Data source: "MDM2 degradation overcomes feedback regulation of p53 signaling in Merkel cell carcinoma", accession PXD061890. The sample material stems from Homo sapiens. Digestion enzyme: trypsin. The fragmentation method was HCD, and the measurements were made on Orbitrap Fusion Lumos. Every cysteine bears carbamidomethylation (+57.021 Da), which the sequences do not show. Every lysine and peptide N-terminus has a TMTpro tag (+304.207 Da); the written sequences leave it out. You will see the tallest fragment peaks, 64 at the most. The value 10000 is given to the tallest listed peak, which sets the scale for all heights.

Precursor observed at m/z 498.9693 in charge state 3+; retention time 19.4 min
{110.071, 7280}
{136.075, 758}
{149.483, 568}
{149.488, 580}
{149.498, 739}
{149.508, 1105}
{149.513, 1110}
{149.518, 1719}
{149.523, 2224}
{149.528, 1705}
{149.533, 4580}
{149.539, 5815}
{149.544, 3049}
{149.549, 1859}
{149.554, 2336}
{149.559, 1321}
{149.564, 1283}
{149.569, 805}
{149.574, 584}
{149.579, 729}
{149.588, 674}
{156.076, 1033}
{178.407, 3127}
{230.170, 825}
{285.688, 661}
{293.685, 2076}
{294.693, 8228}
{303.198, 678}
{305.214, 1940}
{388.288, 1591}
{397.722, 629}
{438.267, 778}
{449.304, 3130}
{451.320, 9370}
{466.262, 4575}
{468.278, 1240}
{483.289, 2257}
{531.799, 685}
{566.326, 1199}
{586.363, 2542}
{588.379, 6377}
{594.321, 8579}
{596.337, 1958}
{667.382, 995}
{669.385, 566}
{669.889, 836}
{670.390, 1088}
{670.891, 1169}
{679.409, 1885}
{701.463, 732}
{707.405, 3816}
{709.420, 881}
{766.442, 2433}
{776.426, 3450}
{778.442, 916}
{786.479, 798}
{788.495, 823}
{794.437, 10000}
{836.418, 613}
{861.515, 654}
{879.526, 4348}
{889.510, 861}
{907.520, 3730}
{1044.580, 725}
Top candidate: LFNDIHK (0.80)
Neutral mass: 1493.886 Da
Assigned peaks:
* 451.320 = y1
* 588.379 = y2
* 294.693 = y2²⁺
* 701.463 = y3
* 679.409 = b3
* 794.437 = b4
* 907.520 = b5
* 1044.580 = b6
* 776.426 = b4-H2O
* 889.510 = b5-H2O
* 766.442 = a4
* 879.526 = a5
* 110.071 = imm. H
* 305.214 = cleaved tag